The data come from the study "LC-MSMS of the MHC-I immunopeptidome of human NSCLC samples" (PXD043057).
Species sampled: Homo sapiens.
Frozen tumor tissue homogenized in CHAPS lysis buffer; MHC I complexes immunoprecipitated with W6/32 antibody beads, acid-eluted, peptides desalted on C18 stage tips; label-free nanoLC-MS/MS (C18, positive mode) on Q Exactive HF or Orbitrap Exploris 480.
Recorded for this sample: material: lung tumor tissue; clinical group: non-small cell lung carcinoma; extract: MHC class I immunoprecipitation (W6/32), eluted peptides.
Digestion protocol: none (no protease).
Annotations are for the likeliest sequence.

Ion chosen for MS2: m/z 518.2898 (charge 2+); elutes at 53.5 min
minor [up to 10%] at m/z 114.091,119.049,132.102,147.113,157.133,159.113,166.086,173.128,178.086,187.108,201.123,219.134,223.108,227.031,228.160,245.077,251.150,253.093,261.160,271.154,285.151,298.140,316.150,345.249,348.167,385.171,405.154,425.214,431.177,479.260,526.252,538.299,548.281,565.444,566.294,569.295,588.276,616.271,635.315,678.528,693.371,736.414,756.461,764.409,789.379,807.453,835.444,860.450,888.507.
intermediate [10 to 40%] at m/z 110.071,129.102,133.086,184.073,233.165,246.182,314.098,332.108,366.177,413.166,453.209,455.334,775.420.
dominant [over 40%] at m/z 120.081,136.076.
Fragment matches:
y2 +KV 246.182
y3 +V 345.249
y7 775.420
y8 +L 888.507
b2 +FL 261.160
a2 233.165
internal ESV-H2O 298.140
internal DES-H2O 314.098
internal ESV 316.150
internal DES 332.108
internal DESV 431.177
Imm-F 120.081
Call: FLDESVVKV, probability 98%
Molecular formula: C48H78N10O15; Calculated monoisotopic mass: 1034.5648 Da; Share of listed intensity explained: 35%; Precursor neutral mass: 1034.565 Da; Residues whose order the peaks leave open: D3-V6, K8-V9